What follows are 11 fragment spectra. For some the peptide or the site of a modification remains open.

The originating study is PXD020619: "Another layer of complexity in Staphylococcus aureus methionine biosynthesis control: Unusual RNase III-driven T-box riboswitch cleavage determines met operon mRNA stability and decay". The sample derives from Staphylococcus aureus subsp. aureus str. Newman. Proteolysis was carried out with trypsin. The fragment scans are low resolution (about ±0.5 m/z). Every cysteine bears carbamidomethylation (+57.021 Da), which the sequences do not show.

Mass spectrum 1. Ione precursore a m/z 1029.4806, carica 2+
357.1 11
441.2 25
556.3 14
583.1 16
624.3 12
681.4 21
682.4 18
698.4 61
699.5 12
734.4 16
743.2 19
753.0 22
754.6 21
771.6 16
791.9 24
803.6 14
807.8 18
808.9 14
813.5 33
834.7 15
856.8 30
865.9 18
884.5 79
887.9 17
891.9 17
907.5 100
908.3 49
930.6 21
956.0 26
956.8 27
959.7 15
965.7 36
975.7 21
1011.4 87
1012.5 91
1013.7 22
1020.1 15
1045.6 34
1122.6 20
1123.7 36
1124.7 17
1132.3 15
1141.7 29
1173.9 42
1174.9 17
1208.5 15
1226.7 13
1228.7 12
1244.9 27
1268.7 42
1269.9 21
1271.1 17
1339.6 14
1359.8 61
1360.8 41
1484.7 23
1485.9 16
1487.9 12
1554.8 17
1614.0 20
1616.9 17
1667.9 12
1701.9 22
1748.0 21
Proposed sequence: NELSESEKQKADQEMYK with an M+1 precursor - almost certain, 99%
Mods: none
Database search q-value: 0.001
From protein: ribonucleoside-diphosphate reductase (nrdF, A0A0H3K6R4)
Species: Staphylococcus aureus
Residues whose order the peaks leave open: N1-E2, S6-E7, K8-Q9, Y16-K17
Peak annotations:
357.1 11 <b3>
441.2 25 <y3>
556.3 14 <b5-NH3>
583.1 16 <?>
624.3 12 <?>
681.4 21 <y5-NH3>
682.4 18 <?>
698.4 61 <y5>
699.5 12 <y5 iso1>
734.4 16 <?>
743.2 19 <y12^2+>
753.0 22 <?>
754.6 21 <?>
771.6 16 <?>
791.9 24 <?>
803.6 14 <?>
807.8 18 <?>
808.9 14 <?>
813.5 33 <y6>
834.7 15 <?>
856.8 30 <?>
865.9 18 <?>
884.5 79 <y7>
887.9 17 <?>
891.9 17 <?>
907.5 100 <y15^2+>
908.3 49 <?>
930.6 21 <?>
956.0 26 <?>
956.8 27 <?>
959.7 15 <?>
965.7 36 <?>
975.7 21 <?>
1011.4 87 <?>
1012.5 91 <y8>
1013.7 22 <?>
1020.1 15 <prec-H2O^2+>
1045.6 34 <b9>
1122.6 20 <y9-H2O>
1123.7 36 <?>
1124.7 17 <?>
1132.3 15 <?>
1141.7 29 <?>
1173.9 42 <b10>
1174.9 17 <b10 iso1>
1208.5 15 <?>
1226.7 13 <b11-H2O>
1228.7 12 <?>
1244.9 27 <b11>
1268.7 42 <y10>
1269.9 21 <y10 iso1>
1271.1 17 <?>
1339.6 14 <?>
1359.8 61 <b12>
1360.8 41 <b12 iso1>
1484.7 23 <y12>
1485.9 16 <y12 iso1>
1487.9 12 <b13>
1554.8 17 <?>
1614.0 20 <y13>
1616.9 17 <b14>
1667.9 12 <?>
1701.9 22 <?>
1748.0 21 <b15>

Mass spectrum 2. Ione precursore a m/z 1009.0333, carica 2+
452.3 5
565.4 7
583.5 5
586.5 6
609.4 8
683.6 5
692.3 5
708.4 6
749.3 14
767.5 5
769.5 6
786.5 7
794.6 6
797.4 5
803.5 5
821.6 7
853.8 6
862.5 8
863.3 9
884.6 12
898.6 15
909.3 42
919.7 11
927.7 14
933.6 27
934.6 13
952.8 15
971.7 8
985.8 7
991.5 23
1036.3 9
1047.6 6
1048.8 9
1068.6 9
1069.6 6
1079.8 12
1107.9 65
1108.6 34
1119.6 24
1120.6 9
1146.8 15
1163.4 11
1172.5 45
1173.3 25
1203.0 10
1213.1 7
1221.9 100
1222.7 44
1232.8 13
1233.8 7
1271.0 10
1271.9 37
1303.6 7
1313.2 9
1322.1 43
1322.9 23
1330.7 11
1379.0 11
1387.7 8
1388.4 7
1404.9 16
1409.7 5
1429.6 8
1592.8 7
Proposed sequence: LSPSEVTAIADALGQLR[+10.0083]HE - almost certain, 99%
Mods: a heavy SILAC label on R17
Error: +0.3 ppm
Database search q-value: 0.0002
From protein: Uncharacterized protein (NWMN_1818, A0A0H3KDS2)
Species: Staphylococcus aureus
Residues whose order the peaks leave open: P3-V6, T7-A8, Q15-E19
Peak annotations:
452.3 5 <?>
565.4 7 <?>
583.5 5 <?>
586.5 6 <?>
609.4 8 <?>
683.6 5 <?>
692.3 5 <y5>
708.4 6 <?>
749.3 14 <y6>
767.5 5 <b8-H2O>
769.5 6 <?>
786.5 7 <?>
794.6 6 <?>
797.4 5 <?>
803.5 5 <?>
821.6 7 <?>
853.8 6 <?>
862.5 8 <y7>
863.3 9 <?>
884.6 12 <?>
898.6 15 <b9>
909.3 42 <y17^2+>
919.7 11 <?>
927.7 14 <?>
933.6 27 <y8>
934.6 13 <y8 iso1>
952.8 15 <y18^2+>
971.7 8 <?>
985.8 7 <?>
991.5 23 <?>
1036.3 9 <?>
1047.6 6 <?>
1048.8 9 <y9>
1068.6 9 <?>
1069.6 6 <?>
1079.8 12 <?>
1107.9 65 <?>
1108.6 34 <?>
1119.6 24 <y10>
1120.6 9 <y10 iso1>
1146.8 15 <?>
1163.4 11 <?>
1172.5 45 <?>
1173.3 25 <?>
1203.0 10 <?>
1213.1 7 <?>
1221.9 100 <?>
1222.7 44 <?>
1232.8 13 <y11>
1233.8 7 <y11 iso1>
1271.0 10 <?>
1271.9 37 <?>
1303.6 7 <?>
1313.2 9 <?>
1322.1 43 <?>
1322.9 23 <?>
1330.7 11 <?>
1379.0 11 <?>
1387.7 8 <y13-NH3>
1388.4 7 <?>
1404.9 16 <y13>
1409.7 5 <?>
1429.6 8 <?>
1592.8 7 <?>

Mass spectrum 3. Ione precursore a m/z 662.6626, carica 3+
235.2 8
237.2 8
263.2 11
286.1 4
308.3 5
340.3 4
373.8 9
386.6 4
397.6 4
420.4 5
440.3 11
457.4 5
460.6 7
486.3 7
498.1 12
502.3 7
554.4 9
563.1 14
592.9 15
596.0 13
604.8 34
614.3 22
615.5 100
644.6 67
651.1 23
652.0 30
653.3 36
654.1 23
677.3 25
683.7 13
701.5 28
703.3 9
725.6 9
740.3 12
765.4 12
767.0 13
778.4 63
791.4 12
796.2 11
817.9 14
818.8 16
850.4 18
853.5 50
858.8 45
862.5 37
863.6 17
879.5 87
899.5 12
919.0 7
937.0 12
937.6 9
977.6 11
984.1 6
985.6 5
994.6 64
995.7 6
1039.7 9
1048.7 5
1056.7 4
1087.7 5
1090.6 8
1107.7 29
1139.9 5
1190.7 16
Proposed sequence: VYLNGNFEGITYPESFK[+8.0142] - highly likely, 90%
Mods: a heavy SILAC label on K17
Error: -0.1 ppm
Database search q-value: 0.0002
From protein: 2,3,4,5-tetrahydropyridine-2,6-dicarboxylate N-acetyltransferase (dapH, A6QGU8)
Species: Staphylococcus aureus
Residues whose order the peaks leave open: V1-Y2, L3-E8, P13-K17
Peak annotations:
235.2 8 <a2>
237.2 8 <?>
263.2 11 <b2>
286.1 4 <?>
308.3 5 <y5^2+>
340.3 4 <?>
373.8 9 <?>
386.6 4 <?>
397.6 4 <?>
420.4 5 <?>
440.3 11 <y7^2+>
457.4 5 <?>
460.6 7 <?>
486.3 7 <?>
498.1 12 <b9^2+>
502.3 7 <?>
554.4 9 <b10^2+>
563.1 14 <?>
592.9 15 <?>
596.0 13 <b11-H2O^2+>
604.8 34 <b11^2+>
614.3 22 <?>
615.5 100 <y5>
644.6 67 <?>
651.1 23 <?>
652.0 30 <?>
653.3 36 <?>
654.1 23 <?>
677.3 25 <?>
683.7 13 <?>
701.5 28 <?>
703.3 9 <?>
725.6 9 <?>
740.3 12 <?>
765.4 12 <?>
767.0 13 <?>
778.4 63 <y6>
791.4 12 <b7-NH3>
796.2 11 <?>
817.9 14 <?>
818.8 16 <?>
850.4 18 <?>
853.5 50 <y15-H2O^2+>
858.8 45 <?>
862.5 37 <y15^2+>
863.6 17 <?>
879.5 87 <y7>
899.5 12 <?>
919.0 7 <?>
937.0 12 <?>
937.6 9 <b8>
977.6 11 <?>
984.1 6 <?>
985.6 5 <?>
994.6 64 <b9>
995.7 6 <b9 iso1>
1039.7 9 <?>
1048.7 5 <?>
1056.7 4 <?>
1087.7 5 <?>
1090.6 8 <b10-NH3>
1107.7 29 <b10>
1139.9 5 <?>
1190.7 16 <b11-H2O>

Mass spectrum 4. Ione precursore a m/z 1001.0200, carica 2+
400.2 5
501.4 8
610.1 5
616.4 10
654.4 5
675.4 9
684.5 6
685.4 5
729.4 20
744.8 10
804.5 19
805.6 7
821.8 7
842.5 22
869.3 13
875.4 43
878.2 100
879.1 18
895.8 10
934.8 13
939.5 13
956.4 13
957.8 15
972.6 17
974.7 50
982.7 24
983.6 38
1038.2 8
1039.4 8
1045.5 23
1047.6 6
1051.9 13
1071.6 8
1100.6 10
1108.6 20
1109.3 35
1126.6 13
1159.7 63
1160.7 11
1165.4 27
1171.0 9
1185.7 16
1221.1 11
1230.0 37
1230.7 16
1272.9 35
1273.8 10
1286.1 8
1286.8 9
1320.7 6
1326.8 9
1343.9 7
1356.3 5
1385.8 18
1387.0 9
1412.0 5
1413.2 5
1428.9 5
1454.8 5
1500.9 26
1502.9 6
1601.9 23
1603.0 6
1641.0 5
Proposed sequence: [+26.0157]-MNKTDLINAVAEQADLTK - about even, 55%
Peak annotations:
400.2 5 <b3>
501.4 8 <b4>
610.1 5 <?>
616.4 10 <b5>
654.4 5 <?>
675.4 9 <y6>
684.5 6 <y13-H2O^2+>
685.4 5 <?>
729.4 20 <b6>
744.8 10 <?>
804.5 19 <y7>
805.6 7 <y7 iso1>
821.8 7 <?>
842.5 22 <b7>
869.3 13 <?>
875.4 43 <y8>
878.2 100 <?>
879.1 18 <?>
895.8 10 <?>
934.8 13 <?>
939.5 13 <b8-NH3>
956.4 13 <b8>
957.8 15 <?>
972.6 17 <?>
974.7 50 <y9>
982.7 24 <?>
983.6 38 <?>
1038.2 8 <?>
1039.4 8 <?>
1045.5 23 <y10>
1047.6 6 <?>
1051.9 13 <?>
1071.6 8 <?>
1100.6 10 <?>
1108.6 20 <b10-H2O>
1109.3 35 <?>
1126.6 13 <b10>
1159.7 63 <y11>
1160.7 11 <y11 iso1>
1165.4 27 <?>
1171.0 9 <?>
1185.7 16 <?>
1221.1 11 <?>
1230.0 37 <?>
1230.7 16 <?>
1272.9 35 <y12>
1273.8 10 <y12 iso1>
1286.1 8 <?>
1286.8 9 <?>
1320.7 6 <?>
1326.8 9 <b12>
1343.9 7 <?>
1356.3 5 <?>
1385.8 18 <y13>
1387.0 9 <y13 iso1>
1412.0 5 <?>
1413.2 5 <?>
1428.9 5 <?>
1454.8 5 <b13>
1500.9 26 <y14>
1502.9 6 <?>
1601.9 23 <y15>
1603.0 6 <y15 iso1>
1641.0 5 <b15>

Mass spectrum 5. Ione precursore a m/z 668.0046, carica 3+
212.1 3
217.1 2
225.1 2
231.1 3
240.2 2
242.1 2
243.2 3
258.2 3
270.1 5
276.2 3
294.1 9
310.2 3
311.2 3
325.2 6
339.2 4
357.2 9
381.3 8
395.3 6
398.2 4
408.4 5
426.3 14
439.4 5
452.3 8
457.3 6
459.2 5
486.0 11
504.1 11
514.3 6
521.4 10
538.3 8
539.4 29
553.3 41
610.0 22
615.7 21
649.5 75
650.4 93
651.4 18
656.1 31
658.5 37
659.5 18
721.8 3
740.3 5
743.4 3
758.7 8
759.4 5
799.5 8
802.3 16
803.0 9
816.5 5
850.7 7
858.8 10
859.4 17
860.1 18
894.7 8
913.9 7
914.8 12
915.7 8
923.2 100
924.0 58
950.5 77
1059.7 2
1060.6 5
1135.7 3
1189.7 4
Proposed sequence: GVGANSEQLSAMNHDSLK[+8.0142]K[+8.0142] - almost certain, 99%
Mods: a heavy SILAC label on K18 and a heavy SILAC label on K19
Error: -0.0 ppm
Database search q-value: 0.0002
From protein: Alanine racemase 2 (alr2, P63482)
Species: Staphylococcus aureus
Residues whose order the peaks leave open: G1-V2, G3-A4, S6-S10, A11-K19
Peak annotations:
212.1 3 <?>
217.1 2 <?>
225.1 2 <?>
231.1 3 <?>
240.2 2 <?>
242.1 2 <?>
243.2 3 <?>
258.2 3 <?>
270.1 5 <?>
276.2 3 <?>
294.1 9 <?>
310.2 3 <?>
311.2 3 <?>
325.2 6 <?>
339.2 4 <?>
357.2 9 <?>
381.3 8 <b5-H2O>
395.3 6 <?>
398.2 4 <?>
408.4 5 <?>
426.3 14 <?>
439.4 5 <?>
452.3 8 <?>
457.3 6 <?>
459.2 5 <?>
486.0 11 <b6 or y8-H2O^2+>
504.1 11 <?>
514.3 6 <?>
521.4 10 <y9-H2O^2+>
538.3 8 <?>
539.4 29 <?>
553.3 41 <?>
610.0 22 <?>
615.7 21 <?>
649.5 75 <?>
650.4 93 <?>
651.4 18 <?>
656.1 31 <?>
658.5 37 <?>
659.5 18 <?>
721.8 3 <?>
740.3 5 <?>
743.4 3 <?>
758.7 8 <?>
759.4 5 <?>
799.5 8 <?>
802.3 16 <y14^2+>
803.0 9 <?>
816.5 5 <?>
850.7 7 <?>
858.8 10 <?>
859.4 17 <y15^2+>
860.1 18 <?>
894.7 8 <?>
913.9 7 <?>
914.8 12 <?>
915.7 8 <?>
923.2 100 <y17^2+>
924.0 58 <?>
950.5 77 <?>
1059.7 2 <y9>
1060.6 5 <?>
1135.7 3 <?>
1189.7 4 <?>

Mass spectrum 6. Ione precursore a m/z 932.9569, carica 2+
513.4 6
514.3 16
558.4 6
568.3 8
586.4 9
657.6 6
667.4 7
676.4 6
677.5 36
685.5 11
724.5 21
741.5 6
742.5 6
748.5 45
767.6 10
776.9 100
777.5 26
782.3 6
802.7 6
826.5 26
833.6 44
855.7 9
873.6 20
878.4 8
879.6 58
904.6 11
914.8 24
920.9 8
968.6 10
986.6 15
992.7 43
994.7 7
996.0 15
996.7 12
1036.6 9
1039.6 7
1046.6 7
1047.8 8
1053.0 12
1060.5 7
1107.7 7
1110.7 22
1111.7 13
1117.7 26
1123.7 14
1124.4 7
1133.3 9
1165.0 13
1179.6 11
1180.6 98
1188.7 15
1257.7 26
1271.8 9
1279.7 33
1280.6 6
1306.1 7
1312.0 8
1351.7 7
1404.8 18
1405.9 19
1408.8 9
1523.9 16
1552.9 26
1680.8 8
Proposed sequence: ELVDEVGMLMAYEVTR[+10.0083] - almost certain, 99%
Mods: a heavy SILAC label on R16
Error: +0.4 ppm
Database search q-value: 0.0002
From protein: Uracil phosphoribosyltransferase (upp, A6QIV6)
Species: Staphylococcus aureus
Residues whose order the peaks leave open: E1-V3, E13-T15
Peak annotations:
513.4 6 <?>
514.3 16 <y4>
558.4 6 <a5>
568.3 8 <b5-H2O>
586.4 9 <b5>
657.6 6 <a6>
667.4 7 <b6-H2O>
676.4 6 <?>
677.5 36 <y5>
685.5 11 <b6>
724.5 21 <b7-H2O>
741.5 6 <?>
742.5 6 <b7>
748.5 45 <y6>
767.6 10 <?>
776.9 100 <?>
777.5 26 <?>
782.3 6 <?>
802.7 6 <?>
826.5 26 <?>
833.6 44 <?>
855.7 9 <?>
873.6 20 <b8>
878.4 8 <?>
879.6 58 <y7>
904.6 11 <?>
914.8 24 <?>
920.9 8 <?>
968.6 10 <b9-H2O>
986.6 15 <b9>
992.7 43 <y8>
994.7 7 <?>
996.0 15 <?>
996.7 12 <?>
1036.6 9 <?>
1039.6 7 <?>
1046.6 7 <?>
1047.8 8 <?>
1053.0 12 <?>
1060.5 7 <?>
1107.7 7 <?>
1110.7 22 <?>
1111.7 13 <?>
1117.7 26 <b10>
1123.7 14 <y9>
1124.4 7 <?>
1133.3 9 <?>
1165.0 13 <?>
1179.6 11 <?>
1180.6 98 <y10>
1188.7 15 <b11>
1257.7 26 <?>
1271.8 9 <?>
1279.7 33 <y11>
1280.6 6 <y11 iso1>
1306.1 7 <?>
1312.0 8 <?>
1351.7 7 <b12>
1404.8 18 <?>
1405.9 19 <?>
1408.8 9 <y12>
1523.9 16 <y13>
1552.9 26 <?>
1680.8 8 <b15>

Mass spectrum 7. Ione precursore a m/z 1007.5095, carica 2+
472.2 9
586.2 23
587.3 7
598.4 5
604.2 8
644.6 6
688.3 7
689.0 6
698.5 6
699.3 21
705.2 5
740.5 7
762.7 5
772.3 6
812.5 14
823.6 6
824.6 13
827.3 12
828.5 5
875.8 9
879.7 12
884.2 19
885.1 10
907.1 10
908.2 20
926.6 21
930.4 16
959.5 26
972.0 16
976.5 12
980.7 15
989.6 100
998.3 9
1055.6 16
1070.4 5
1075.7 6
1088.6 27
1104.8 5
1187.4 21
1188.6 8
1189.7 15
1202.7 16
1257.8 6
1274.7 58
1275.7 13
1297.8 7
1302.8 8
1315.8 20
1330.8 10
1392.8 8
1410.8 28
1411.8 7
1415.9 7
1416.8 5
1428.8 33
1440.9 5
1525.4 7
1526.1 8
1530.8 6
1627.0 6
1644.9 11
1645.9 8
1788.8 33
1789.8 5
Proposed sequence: AGASTTDK[+8.0142]SVEFLLNMDAK[+8.0142] - almost certain, 99%
Mods: a heavy SILAC label on K8 and a heavy SILAC label on K19
Error: -0.7 ppm
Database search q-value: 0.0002
From protein: Probable manganese-dependent inorganic pyrophosphatase (ppaC, P65752)
Species: Staphylococcus aureus
Residues whose order the peaks leave open: G2-A3, S4-T5, T6-D7, M16-D17, A18-K19
Peak annotations:
472.2 9 <y4>
586.2 23 <y5 or b7-H2O>
587.3 7 <?>
598.4 5 <?>
604.2 8 <b7>
644.6 6 <?>
688.3 7 <?>
689.0 6 <?>
698.5 6 <?>
699.3 21 <y6>
705.2 5 <?>
740.5 7 <b8>
762.7 5 <?>
772.3 6 <?>
812.5 14 <y7>
823.6 6 <?>
824.6 13 <?>
827.3 12 <b9>
828.5 5 <b9 iso1>
875.8 9 <?>
879.7 12 <?>
884.2 19 <?>
885.1 10 <?>
907.1 10 <?>
908.2 20 <y16^2+>
926.6 21 <b10>
930.4 16 <?>
959.5 26 <y8>
972.0 16 <y18^2+>
976.5 12 <?>
980.7 15 <?>
989.6 100 <?>
998.3 9 <prec-H2O^2+>
1055.6 16 <b11>
1070.4 5 <y9-H2O>
1075.7 6 <?>
1088.6 27 <y9>
1104.8 5 <?>
1187.4 21 <y10>
1188.6 8 <y10 iso1>
1189.7 15 <?>
1202.7 16 <b12>
1257.8 6 <y11-NH3>
1274.7 58 <y11>
1275.7 13 <y11 iso1>
1297.8 7 <b13-H2O>
1302.8 8 <?>
1315.8 20 <b13>
1330.8 10 <?>
1392.8 8 <y12-H2O>
1410.8 28 <y12>
1411.8 7 <?>
1415.9 7 <?>
1416.8 5 <?>
1428.8 33 <b14>
1440.9 5 <?>
1525.4 7 <?>
1526.1 8 <?>
1530.8 6 <?>
1627.0 6 <y14>
1644.9 11 <?>
1645.9 8 <?>
1788.8 33 <b17>
1789.8 5 <b17 iso1>

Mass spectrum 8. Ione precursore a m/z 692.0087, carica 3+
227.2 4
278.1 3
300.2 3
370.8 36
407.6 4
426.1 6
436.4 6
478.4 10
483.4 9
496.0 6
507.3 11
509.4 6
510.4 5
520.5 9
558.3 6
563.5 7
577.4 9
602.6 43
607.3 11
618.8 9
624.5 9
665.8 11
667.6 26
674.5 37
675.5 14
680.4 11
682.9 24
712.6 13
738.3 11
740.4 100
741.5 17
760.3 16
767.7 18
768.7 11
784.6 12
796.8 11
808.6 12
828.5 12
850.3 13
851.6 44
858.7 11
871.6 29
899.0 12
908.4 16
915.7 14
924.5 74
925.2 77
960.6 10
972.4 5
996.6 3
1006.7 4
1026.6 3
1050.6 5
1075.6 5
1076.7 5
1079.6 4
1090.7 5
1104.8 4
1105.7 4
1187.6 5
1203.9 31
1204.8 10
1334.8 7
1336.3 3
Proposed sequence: IWDGLLEYNVMPCGLGAR[+10.0083] - highly likely, 85%
Mods: a heavy SILAC label on R18
Error: -0.4 ppm
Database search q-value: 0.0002
From protein: Aminomethyltransferase (gcvT, A6QH81)
Species: Staphylococcus aureus
Residues whose order the peaks leave open: I1-W2, D3-E7, Y8-N9, P12-C13, G14-R18
Peak annotations:
227.2 4 <?>
278.1 3 <?>
300.2 3 <b2>
370.8 36 <y7^2+>
407.6 4 <?>
426.1 6 <?>
436.4 6 <y8^2+>
478.4 10 <?>
483.4 9 <y5>
496.0 6 <?>
507.3 11 <?>
509.4 6 <?>
510.4 5 <?>
520.5 9 <?>
558.3 6 <?>
563.5 7 <?>
577.4 9 <?>
602.6 43 <b10^2+>
607.3 11 <?>
618.8 9 <?>
624.5 9 <y11^2+>
665.8 11 <?>
667.6 26 <?>
674.5 37 <?>
675.5 14 <?>
680.4 11 <?>
682.9 24 <?>
712.6 13 <?>
738.3 11 <?>
740.4 100 <y7>
741.5 17 <y7 iso1>
760.3 16 <?>
767.7 18 <?>
768.7 11 <?>
784.6 12 <?>
796.8 11 <b13^2+>
808.6 12 <?>
828.5 12 <?>
850.3 13 <?>
851.6 44 <?>
858.7 11 <?>
871.6 29 <y8>
899.0 12 <?>
908.4 16 <?>
915.7 14 <?>
924.5 74 <?>
925.2 77 <?>
960.6 10 <?>
972.4 5 <?>
996.6 3 <?>
1006.7 4 <?>
1026.6 3 <?>
1050.6 5 <?>
1075.6 5 <?>
1076.7 5 <?>
1079.6 4 <?>
1090.7 5 <?>
1104.8 4 <b9>
1105.7 4 <?>
1187.6 5 <?>
1203.9 31 <b10>
1204.8 10 <b10 iso1>
1334.8 7 <b11>
1336.3 3 <?>

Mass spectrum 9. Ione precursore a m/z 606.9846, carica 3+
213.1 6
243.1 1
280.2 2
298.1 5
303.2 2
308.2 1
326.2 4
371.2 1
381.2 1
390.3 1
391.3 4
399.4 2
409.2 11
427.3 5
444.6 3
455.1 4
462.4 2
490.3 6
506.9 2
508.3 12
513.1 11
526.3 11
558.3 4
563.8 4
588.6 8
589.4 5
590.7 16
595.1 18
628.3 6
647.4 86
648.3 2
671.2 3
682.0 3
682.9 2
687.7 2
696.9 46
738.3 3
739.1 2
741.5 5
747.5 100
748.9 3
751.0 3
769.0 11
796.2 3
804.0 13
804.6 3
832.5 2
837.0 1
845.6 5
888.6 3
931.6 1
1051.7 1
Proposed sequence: [+26.0157]-EGLTVLEYFISTHGAR - highly likely, 85%
Mods: an acetaldehyde adduct on the N-terminus
Error: +0.4 ppm
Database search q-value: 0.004
Residues whose order the peaks leave open: E7-Y8, S11-H13, G14-R16
Peak annotations:
213.1 6 <b2>
243.1 1 <?>
280.2 2 <?>
298.1 5 <a3>
303.2 2 <y3>
308.2 1 <?>
326.2 4 <b3>
371.2 1 <?>
381.2 1 <?>
390.3 1 <?>
391.3 4 <?>
399.4 2 <?>
409.2 11 <b4-H2O>
427.3 5 <b4>
444.6 3 <?>
455.1 4 <?>
462.4 2 <?>
490.3 6 <?>
506.9 2 <?>
508.3 12 <b5-H2O>
513.1 11 <?>
526.3 11 <b5 or y9^2+>
558.3 4 <?>
563.8 4 <?>
588.6 8 <?>
589.4 5 <?>
590.7 16 <y10^2+>
595.1 18 <?>
628.3 6 <y6>
647.4 86 <y11^2+>
648.3 2 <?>
671.2 3 <?>
682.0 3 <?>
682.9 2 <?>
687.7 2 <?>
696.9 46 <y12^2+>
738.3 3 <?>
739.1 2 <?>
741.5 5 <y7>
747.5 100 <y13^2+>
748.9 3 <?>
751.0 3 <?>
769.0 11 <?>
796.2 3 <?>
804.0 13 <y14^2+>
804.6 3 <?>
832.5 2 <y15^2+>
837.0 1 <?>
845.6 5 <?>
888.6 3 <y8>
931.6 1 <b8>
1051.7 1 <?>

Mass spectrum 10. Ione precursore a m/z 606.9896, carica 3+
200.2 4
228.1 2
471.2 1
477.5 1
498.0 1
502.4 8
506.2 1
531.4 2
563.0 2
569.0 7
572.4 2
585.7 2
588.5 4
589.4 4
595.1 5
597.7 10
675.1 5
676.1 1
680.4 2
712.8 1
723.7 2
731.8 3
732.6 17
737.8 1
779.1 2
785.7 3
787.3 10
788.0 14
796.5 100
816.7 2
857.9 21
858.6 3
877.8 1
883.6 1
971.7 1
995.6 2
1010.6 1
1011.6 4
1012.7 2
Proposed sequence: NIQDTEDLR[+10.0083]EVIVEK[+8.0142] - highly likely, 85%
Mods: a heavy SILAC label on R9 and a heavy SILAC label on K15
Error: -1.1 ppm
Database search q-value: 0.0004
From protein: Signal recognition particle receptor FtsY (ftsY, A0A0H3KG31)
Species: Staphylococcus aureus
Residues whose order the peaks leave open: N1-I2, E6-D7, L8-K15
Peak annotations:
200.2 4 <a2>
228.1 2 <b2>
471.2 1 <?>
477.5 1 <?>
498.0 1 <?>
502.4 8 <y8^2+>
506.2 1 <?>
531.4 2 <?>
563.0 2 <?>
569.0 7 <?>
572.4 2 <b5>
585.7 2 <?>
588.5 4 <?>
589.4 4 <?>
595.1 5 <?>
597.7 10 <?>
675.1 5 <y11^2+>
676.1 1 <?>
680.4 2 <?>
712.8 1 <?>
723.7 2 <?>
731.8 3 <?>
732.6 17 <y12^2+>
737.8 1 <?>
779.1 2 <?>
785.7 3 <?>
787.3 10 <y13-H2O^2+>
788.0 14 <?>
796.5 100 <y13^2+>
816.7 2 <?>
857.9 21 <?>
858.6 3 <?>
877.8 1 <?>
883.6 1 <?>
971.7 1 <?>
995.6 2 <?>
1010.6 1 <?>
1011.6 4 <?>
1012.7 2 <?>

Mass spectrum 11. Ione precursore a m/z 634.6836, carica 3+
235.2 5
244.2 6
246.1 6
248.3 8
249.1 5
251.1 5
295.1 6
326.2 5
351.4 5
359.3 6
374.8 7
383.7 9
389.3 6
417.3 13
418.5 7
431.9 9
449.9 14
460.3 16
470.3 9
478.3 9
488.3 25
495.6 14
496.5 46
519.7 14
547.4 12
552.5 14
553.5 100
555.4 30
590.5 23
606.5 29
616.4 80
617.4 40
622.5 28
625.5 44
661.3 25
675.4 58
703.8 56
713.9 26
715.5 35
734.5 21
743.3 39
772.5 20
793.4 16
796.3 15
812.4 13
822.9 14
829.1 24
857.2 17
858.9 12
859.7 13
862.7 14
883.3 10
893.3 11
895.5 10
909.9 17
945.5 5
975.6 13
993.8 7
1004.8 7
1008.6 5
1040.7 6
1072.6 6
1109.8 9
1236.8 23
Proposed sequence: FGLVAFASSLDQIGPLTR[+10.0083] - highly likely, 90%
Mods: a heavy SILAC label on R18
Error: +0.2 ppm
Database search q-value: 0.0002
From protein: Glutamyl-tRNA(Gln) amidotransferase subunit A (gatA, A6QIC8)
Species: Staphylococcus aureus
Residues whose order the peaks leave open: F1-V4, A5-S8, S9-L10, D11-Q12, P15-T17
Peak annotations:
235.2 5 <?>
244.2 6 <?>
246.1 6 <?>
248.3 8 <?>
249.1 5 <?>
251.1 5 <?>
295.1 6 <?>
326.2 5 <?>
351.4 5 <?>
359.3 6 <?>
374.8 7 <?>
383.7 9 <?>
389.3 6 <a4>
417.3 13 <b4>
418.5 7 <?>
431.9 9 <b9-H2O^2+>
449.9 14 <?>
460.3 16 <?>
470.3 9 <?>
478.3 9 <y4-H2O>
488.3 25 <b5 or b10-H2O^2+>
495.6 14 <?>
496.5 46 <y4>
519.7 14 <?>
547.4 12 <?>
552.5 14 <?>
553.5 100 <y5>
555.4 30 <?>
590.5 23 <?>
606.5 29 <?>
616.4 80 <?>
617.4 40 <?>
622.5 28 <?>
625.5 44 <y12-H2O^2+>
661.3 25 <?>
675.4 58 <b13^2+>
703.8 56 <b14^2+>
713.9 26 <?>
715.5 35 <?>
734.5 21 <?>
743.3 39 <y14^2+ or b15-H2O^2+>
772.5 20 <?>
793.4 16 <y15^2+ or b8>
796.3 15 <?>
812.4 13 <?>
822.9 14 <?>
829.1 24 <?>
857.2 17 <?>
858.9 12 <?>
859.7 13 <b17^2+>
862.7 14 <?>
883.3 10 <?>
893.3 11 <?>
895.5 10 <?>
909.9 17 <?>
945.5 5 <?>
975.6 13 <b10-H2O>
993.8 7 <b10>
1004.8 7 <y9-H2O>
1008.6 5 <?>
1040.7 6 <?>
1072.6 6 <?>
1109.8 9 <y10>
1236.8 23 <b12>